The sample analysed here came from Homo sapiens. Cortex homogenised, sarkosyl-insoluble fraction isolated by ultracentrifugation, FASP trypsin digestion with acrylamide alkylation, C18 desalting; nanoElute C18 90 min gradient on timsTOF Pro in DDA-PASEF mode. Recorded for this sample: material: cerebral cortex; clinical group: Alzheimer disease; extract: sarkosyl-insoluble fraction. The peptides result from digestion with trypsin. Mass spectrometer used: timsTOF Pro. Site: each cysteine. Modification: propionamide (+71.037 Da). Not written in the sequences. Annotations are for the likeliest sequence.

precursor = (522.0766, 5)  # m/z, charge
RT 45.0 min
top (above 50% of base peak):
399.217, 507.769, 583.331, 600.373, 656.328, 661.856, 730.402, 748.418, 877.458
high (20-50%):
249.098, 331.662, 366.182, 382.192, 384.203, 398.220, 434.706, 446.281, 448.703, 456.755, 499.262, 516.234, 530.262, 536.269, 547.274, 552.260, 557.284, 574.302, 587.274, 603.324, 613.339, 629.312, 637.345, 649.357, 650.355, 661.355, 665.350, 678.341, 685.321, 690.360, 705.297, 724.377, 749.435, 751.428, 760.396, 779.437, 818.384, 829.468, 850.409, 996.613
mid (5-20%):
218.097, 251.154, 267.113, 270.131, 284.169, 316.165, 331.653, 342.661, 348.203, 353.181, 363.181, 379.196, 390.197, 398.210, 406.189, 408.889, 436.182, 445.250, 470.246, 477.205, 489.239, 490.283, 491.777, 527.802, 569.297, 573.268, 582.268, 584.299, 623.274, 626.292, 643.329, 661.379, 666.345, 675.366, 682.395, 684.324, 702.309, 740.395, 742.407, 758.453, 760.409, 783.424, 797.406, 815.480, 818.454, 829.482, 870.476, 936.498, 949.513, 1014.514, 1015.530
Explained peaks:
- 399.217: y3 +SHR
- 536.269: y4 +H
- 649.357: y5 +I
- 748.418: y6 +V
- 877.458: y7 +E
- 1014.514: y8 +H
- 507.769: y8 2+
- 408.889: y10 3+ +PI
- 661.355: y11 2+ +P
- 331.653: b7 2+
- 448.703: b9 2+ +PH
- 643.329: b12 2+ +YLL
- 730.402: y6-H2O
- 348.203: int(PIH)
- 552.260: int(PGPHY)
- 574.302: int(PPIHE)
Proposed sequence: DPASHPGPHYLLPPIHEVIHSHR
Est. probability: 90%
Also possible: -
Elemental formula: C119H176N36O31
Error: +6.3 ppm
Explained intensity: 25%
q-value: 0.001
Species: Homo sapiens
Cleavage: one end was not made by the enzyme